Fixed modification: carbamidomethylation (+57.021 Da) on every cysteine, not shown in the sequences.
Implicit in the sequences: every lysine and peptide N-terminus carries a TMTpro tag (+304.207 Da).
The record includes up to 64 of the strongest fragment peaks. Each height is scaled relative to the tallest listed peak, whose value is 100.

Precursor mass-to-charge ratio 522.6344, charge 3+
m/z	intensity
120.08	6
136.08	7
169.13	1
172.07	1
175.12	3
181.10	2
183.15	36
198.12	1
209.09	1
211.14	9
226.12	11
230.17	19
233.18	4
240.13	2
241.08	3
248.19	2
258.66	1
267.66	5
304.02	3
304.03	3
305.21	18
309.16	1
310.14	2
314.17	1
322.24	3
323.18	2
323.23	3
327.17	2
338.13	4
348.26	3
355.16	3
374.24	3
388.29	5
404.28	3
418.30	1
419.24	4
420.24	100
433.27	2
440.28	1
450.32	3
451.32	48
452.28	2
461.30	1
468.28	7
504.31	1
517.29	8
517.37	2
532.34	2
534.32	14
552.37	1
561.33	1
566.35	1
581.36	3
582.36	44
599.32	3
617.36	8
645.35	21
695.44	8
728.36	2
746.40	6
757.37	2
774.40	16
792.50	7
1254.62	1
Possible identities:
1. DPQEPIMK | high, 99%
Molecular formula: C57[13C]14H118N12[15N]4O20S; Calculated monoisotopic mass: 1564.8780 Da; Cleavages seen: 7 of 7; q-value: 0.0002
Fragment assignments: 183.15 = int(PI-CO) | 198.12 = int(PQ-CO) | 211.14 = int(PI) | 226.12 = int(PQ) | 305.21 = tag ion | 355.16 = int(PQE) | 420.24 = b1 | 451.32 = y1 | 517.29 = b2 | 582.36 = y2 | 617.36 = a3 | 645.35 = b3 | 695.44 = y3 | 746.40 = a4 | 757.37 = b4-NH3 | 774.40 = b4 | 792.50 = y4

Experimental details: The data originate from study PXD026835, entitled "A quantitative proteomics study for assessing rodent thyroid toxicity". Biological source: Rattus norvegicus. Protease for the digest: trypsin. The instrument in this experiment was Q Exactive HF; ions were fragmented by HCD.